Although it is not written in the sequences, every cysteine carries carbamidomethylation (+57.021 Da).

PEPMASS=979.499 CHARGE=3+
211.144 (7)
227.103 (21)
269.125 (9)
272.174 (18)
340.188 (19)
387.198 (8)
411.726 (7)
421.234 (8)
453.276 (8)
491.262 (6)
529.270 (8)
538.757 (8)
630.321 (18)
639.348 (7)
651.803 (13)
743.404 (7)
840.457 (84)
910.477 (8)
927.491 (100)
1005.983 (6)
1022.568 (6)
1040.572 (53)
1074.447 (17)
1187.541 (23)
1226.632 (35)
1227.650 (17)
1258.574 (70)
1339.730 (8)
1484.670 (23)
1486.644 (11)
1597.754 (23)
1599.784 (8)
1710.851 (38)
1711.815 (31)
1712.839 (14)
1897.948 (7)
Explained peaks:
| m/z | ion |
|---|---|
| 272.174 | y2 +PR |
| 529.270 | y5 +EGA |
| 630.321 | y6 +T |
| 743.404 | y7 +L |
| 840.457 | y8 +P |
| 927.491 | y9 +S |
| 1040.572 | y10 +L |
| 1339.730 | y12 +LW |
| 1074.447 | b10 |
| 1187.541 | b11 +L |
| 1258.574 | b12 +A |
| 1484.670 | b14 +PE |
| 1597.754 | b15 +L |
| 1710.851 | b16 +L |
| 411.726 | y8-H2O 2+ |
| 910.477 | y9-NH3 |
| 1022.568 | y10-H2O |
| 211.144 | PL internal |
| 227.103 | PE internal |
| 269.125 | PGN internal |
| 340.188 | PEL internal |
| 639.348 | PELLW internal |
Sequence: (pyro)-QAPGNEDELHLAPELLWLSPLTEGAPR [confident, 99%]
Mods: cyclisation to pyroglutamate on the N-terminus
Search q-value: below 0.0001
Protein: Kinesin-like protein KIF7 (KIF7, Q2M1P5)
Neutral mass: 2935.475 Da
Residues whose order the peaks leave open: Q1-H10, P13-E14, E23-A25, P26-R27

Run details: The sample was obtained from Homo sapiens. Sample conditions: strain: HEK293T; material: cells; genotype: overexpression of GFP-USF2; treatment: GFP-Trap pull-down (bait GFP-USF2); extract: GFP-Trap eluate. Proteolysis: trypsin. Fragmentation: HCD; instrument: Orbitrap Exploris 240.